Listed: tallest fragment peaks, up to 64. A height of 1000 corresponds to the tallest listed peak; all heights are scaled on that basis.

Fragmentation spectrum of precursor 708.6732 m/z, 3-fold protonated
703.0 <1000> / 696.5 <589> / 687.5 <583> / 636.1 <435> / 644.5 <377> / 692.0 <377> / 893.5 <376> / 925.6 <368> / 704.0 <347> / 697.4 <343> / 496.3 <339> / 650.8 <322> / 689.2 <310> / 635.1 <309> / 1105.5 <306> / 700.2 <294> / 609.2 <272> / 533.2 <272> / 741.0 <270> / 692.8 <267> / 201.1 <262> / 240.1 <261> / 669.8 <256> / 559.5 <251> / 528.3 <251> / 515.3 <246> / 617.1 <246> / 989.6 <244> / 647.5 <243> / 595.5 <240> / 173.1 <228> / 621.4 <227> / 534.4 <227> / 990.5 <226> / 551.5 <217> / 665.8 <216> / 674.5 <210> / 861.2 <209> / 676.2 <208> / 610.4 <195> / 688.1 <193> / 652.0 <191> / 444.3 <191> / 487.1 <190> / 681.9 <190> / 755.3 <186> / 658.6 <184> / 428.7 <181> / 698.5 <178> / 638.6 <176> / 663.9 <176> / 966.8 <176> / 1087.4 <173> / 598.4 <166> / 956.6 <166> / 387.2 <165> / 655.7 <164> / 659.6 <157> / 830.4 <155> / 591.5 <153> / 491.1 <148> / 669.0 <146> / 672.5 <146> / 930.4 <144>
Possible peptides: unknown
Neutral mass: 2122.998 Da

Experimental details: The sample derives from Homo sapiens. The spectra were recorded on Orbitrap Fusion. Fragment masses are of low resolution, good to about 0.5 m/z.